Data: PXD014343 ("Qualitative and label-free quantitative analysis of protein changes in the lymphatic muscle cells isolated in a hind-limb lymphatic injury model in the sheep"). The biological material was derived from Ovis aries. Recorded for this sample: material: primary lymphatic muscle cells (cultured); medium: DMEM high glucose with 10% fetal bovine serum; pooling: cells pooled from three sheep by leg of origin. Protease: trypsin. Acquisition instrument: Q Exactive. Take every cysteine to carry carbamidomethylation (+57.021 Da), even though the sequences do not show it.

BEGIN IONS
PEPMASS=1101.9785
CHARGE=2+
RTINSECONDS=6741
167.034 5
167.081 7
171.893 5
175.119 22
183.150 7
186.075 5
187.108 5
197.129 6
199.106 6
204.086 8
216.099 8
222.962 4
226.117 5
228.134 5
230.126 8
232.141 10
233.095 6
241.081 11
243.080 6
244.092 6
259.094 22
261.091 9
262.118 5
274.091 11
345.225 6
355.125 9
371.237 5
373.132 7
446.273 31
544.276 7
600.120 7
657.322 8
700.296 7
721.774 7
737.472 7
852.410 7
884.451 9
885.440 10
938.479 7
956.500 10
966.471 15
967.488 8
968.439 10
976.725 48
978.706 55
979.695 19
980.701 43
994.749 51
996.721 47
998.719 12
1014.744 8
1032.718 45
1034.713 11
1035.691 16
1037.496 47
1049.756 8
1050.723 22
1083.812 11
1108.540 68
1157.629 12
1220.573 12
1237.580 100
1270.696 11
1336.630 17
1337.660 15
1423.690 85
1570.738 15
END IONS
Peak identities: y1+ 175.119, SV internal 187.108, EN-CO internal 216.099, y2+ 232.141, a2+ 233.095, EE-H2O internal 241.081, b2-H2O+ 243.080, EN internal 244.092, EE internal 259.094, b2+ 261.091, NF internal 262.118, y3+ 345.225, EEN-H2O internal 355.125, EEN internal 373.132, y4+ 446.273, y5-NH3+ 544.276, y8+ 966.471, y9+ 1037.496, y10+ 1108.540, y11+ 1237.580, y13+ 1423.690, y14+ 1570.738
Peptide call: EMEENFSVEAANYQDTIGR
Confidence: 0.99
Calculated monoisotopic mass: 2201.9535 Da
Precursor mass error: -5.0 ppm
Intensity explained: 44%
Backbone bonds with an ion: 11 of 18
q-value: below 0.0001
Stretches of unproven order: E1-M2, E3-N5, S7-V8, N12-D15